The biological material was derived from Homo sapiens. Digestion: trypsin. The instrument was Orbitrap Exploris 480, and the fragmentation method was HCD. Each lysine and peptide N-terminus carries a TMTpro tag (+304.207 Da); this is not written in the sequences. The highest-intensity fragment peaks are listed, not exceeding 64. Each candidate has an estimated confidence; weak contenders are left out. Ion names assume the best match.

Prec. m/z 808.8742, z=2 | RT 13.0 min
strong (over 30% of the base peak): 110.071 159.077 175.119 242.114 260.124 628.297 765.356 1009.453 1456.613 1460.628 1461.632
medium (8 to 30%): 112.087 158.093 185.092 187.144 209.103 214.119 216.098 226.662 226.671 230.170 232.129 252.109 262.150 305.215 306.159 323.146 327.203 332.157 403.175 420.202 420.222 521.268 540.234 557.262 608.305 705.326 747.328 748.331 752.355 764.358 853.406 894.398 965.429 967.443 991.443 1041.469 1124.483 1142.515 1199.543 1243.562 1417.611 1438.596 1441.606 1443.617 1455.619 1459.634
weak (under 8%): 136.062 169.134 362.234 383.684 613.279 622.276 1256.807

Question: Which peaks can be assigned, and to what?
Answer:
112.09 → immonium R-NH3
158.09 → y1-NH3
175.12 → y1
242.11 → TAS-H2O internal
260.12 → TAS internal
262.15 → y2
305.22 → intact tag
332.16 → y3-NH3
362.23 → b1
420.22 → y4
521.27 → y5
608.31 → b3
747.33 → y7-NH3
752.36 → b5
764.36 → y7
853.41 → b6
967.44 → b7
991.44 → y10-H2O
1009.45 → y10
1124.48 → y11

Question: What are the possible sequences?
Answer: GMDGSTNETASSR 99%

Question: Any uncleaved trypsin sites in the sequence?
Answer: None present.

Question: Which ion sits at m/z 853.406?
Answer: m/z 853.406 is identified as b6, representing the first 6 residues (GMDGST), charge 1+.

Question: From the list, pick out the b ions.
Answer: b1, b3, b5, b6 and b7.